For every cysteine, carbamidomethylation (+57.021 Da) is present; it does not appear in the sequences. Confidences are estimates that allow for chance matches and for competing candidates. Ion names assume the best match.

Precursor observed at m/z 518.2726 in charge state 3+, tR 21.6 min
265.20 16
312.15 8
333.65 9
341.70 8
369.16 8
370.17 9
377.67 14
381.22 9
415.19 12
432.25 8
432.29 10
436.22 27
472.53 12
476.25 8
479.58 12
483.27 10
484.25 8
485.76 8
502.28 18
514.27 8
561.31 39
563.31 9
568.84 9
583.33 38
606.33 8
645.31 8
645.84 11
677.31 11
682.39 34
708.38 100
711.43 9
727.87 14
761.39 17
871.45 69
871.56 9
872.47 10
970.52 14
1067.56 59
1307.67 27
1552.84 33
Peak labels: y4 at 561.31, y5 +F at 708.38, y6 +Y at 871.45, y6 2+ at 436.22, y7 +V at 970.52, y7 2+ at 485.76, y8 +P at 1067.56, b5 at 583.33, b6 +V at 682.39, b6 2+ at 341.70, y10-H2O at 1307.67, KEEP internal at 484.25
ID: VKEEPVYFEEKR
Certainty: almost certain, 99%
Alternative assignments: none in contention
PTMs: none | Calculated monoisotopic mass: 1551.7933 Da | Precursor error: +1.7 ppm | Explained intensity: 58% | Measured neutral mass: 1551.796 Da

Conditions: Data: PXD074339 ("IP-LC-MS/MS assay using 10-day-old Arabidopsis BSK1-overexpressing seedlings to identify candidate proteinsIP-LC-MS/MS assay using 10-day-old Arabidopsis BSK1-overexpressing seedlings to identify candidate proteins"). Taxon: Arabidopsis thaliana. The study seeks proteins that interact with the kinase BSK1 in Arabidopsis. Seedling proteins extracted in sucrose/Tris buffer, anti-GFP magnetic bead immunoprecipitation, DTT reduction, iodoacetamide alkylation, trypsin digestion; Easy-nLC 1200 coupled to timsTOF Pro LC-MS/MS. Sample details: material: seedlings; time: 10 days; extract: anti-GFP immunoprecipitation. The peptides come from proteins digested with trypsin. Tandem mass spectra were obtained on timsTOF Pro by means of CID fragmentation.